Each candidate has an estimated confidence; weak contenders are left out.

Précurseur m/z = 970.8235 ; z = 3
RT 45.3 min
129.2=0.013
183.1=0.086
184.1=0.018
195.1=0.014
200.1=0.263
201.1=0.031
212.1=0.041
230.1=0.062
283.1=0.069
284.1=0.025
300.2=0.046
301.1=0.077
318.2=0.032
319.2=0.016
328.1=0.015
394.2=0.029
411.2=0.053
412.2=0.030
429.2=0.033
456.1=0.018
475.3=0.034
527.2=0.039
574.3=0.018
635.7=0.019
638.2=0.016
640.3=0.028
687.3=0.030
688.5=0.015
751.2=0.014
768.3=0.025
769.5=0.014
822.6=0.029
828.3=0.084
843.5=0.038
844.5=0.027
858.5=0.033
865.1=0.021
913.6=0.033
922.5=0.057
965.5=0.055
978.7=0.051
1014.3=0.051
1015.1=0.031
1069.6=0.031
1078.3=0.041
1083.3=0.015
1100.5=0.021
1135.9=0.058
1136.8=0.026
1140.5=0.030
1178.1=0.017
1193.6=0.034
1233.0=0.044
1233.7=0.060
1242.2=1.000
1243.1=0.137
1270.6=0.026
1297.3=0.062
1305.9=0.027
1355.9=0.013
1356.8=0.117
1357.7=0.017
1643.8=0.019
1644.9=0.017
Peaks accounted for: 475.3: y4 | 574.3: y5 +V | 687.3: y6 +L | 843.5: y8 +GV | 1100.5: y10 +QE | 1270.6: y12 +GL | 1643.8: y16 | 978.7: y19²⁺ +IQA | 1014.3: y20²⁺ +A | 1078.3: y21²⁺ +Q | 1135.9: y22²⁺ +D | 828.3: y24³⁺ +PD | 1305.9: y25²⁺ +Q | 200.1: b2 +AQ | 429.2: b4 +TQ | 183.1: b2-NH3 | 283.1: b3-H2O | 411.2: b4-H2O | 688.5: y6 13C | 1644.9: y16 13C
Best match: AQTQPDDQAIQAGSTQGLQEGVLVRDGK
Estimated confidence: 0.99
Other contenders: none found
Mods: none; Elemental formula: C120H200N38O46; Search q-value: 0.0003; Observed mass: 2909.449 Da; Order not shown by the fragments: A1-Q2, P5-D6, I10-A12, G13-Q16, G17-L18, Q19-E20, G21-V22, R25-K28

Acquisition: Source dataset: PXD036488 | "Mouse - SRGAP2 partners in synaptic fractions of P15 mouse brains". Sampled organism(s): Mus musculus. Proteins were subjected to digestion with trypsin. Which instrument and fragmentation? Orbitrap Fusion and HCD. Fragment masses are of low resolution, good to about 0.5 m/z.